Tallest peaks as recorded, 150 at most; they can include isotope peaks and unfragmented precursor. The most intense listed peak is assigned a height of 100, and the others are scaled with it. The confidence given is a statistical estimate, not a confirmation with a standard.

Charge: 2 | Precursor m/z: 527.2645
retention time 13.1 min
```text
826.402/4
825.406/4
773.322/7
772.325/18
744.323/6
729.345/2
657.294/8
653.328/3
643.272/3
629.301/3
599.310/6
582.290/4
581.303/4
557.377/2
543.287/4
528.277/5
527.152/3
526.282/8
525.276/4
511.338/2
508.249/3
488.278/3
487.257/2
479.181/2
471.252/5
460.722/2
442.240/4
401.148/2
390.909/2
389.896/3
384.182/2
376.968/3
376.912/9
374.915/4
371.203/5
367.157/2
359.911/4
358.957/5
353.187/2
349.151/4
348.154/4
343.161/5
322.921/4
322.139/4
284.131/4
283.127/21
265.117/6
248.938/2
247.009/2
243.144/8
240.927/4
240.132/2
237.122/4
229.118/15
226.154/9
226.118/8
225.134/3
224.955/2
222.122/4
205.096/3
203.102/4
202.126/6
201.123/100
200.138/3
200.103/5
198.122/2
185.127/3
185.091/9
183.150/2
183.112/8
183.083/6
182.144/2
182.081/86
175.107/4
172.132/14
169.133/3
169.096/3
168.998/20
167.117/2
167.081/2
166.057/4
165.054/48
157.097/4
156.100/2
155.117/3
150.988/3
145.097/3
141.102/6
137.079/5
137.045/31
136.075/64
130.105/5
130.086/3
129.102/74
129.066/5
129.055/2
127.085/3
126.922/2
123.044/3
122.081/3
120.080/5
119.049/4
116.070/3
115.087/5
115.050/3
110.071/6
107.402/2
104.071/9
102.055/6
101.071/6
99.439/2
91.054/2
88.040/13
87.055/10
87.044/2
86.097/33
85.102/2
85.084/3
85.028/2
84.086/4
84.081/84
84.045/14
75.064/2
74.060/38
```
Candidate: DLNKQATTY, very strong, 98%
Modified residues: none | Precursor mass error: +0.6 ppm | Explained intensity: 51% | Backbone bonds with an ion: 6 of 8 | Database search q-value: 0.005 | Protein: CLK4-associating serine/arginine rich protein (CLASRP, Q8N2M8) | Residues: 220-228 | Taxon: Homo sapiens
What each peak is:
182.081	y1+
283.127	y2+
825.406	y7+
229.118	b2+
343.161	b3+
471.252	b4+
599.310	b5+
265.117	y2-H2O+
581.303	b5-H2O+
582.290	b5-NH3+
653.328	b6-NH3+
88.040	a1+
201.123	a2+
371.203	internal NKQ
442.240	internal NKQA
74.060	immonium T
84.045	immonium Q-NH3
84.081	immonium K-NH3
86.097	immonium L/I
87.055	immonium N
101.071	immonium Q
136.075	immonium Y
75.064	immonium T 13C
85.084	immonium K-NH3 13C
137.079	immonium Y 13C
183.083	y1+ 13C
202.126	a2+ 13C
284.131	y2+ 13C

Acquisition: Sample organism: Homo sapiens. Sample conditions: material: kidney tumour tissue; clinical group: renal cell carcinoma; extract: HLA class I immunopeptides (W6/32 immunoprecipitation); fraction: 10. The peptides were measured without protease digestion. Spectra were acquired on Q Exactive HF.